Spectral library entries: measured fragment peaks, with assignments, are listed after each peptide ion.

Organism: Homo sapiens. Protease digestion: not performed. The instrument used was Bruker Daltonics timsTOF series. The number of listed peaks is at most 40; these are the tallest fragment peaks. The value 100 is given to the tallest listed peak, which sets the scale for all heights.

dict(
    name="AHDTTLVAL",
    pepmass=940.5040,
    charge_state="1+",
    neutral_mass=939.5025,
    mz_array=[324.123,413.195,425.171,431.205,455.183,464.186,482.200,490.203,498.226,508.210,526.220,530.276,540.274,550.257,567.303,568.266,579.252,593.302,595.285,597.267,601.308,603.286,604.281,607.278,611.308,621.293,639.306,667.337,676.337,692.357,694.353,702.353,710.375,720.362,738.373,781.417,791.401,809.409,827.427,922.498],
    intensity_array=[12.4,5.4,14.3,4.5,5.0,5.3,6.1,16.4,6.0,38.6,35.4,5.9,3.6,5.0,4.1,8.4,4.4,9.3,7.9,3.6,3.7,14.8,5.3,3.4,23.8,57.6,80.9,8.2,4.3,3.8,8.5,8.8,29.9,20.4,100.0,4.9,10.8,51.5,3.4,11.1],
    label=["b3","","b4","internal DTTL","internal HDTT","","","","a5","b5-H2O","b5","","","","","","","","","","","","","","a6","b6-H2O","b6","","","","","","a7","b7-H2O","b7","a8","b8-H2O","b8","","prec-H2O"]
)
How sure: confident, 99%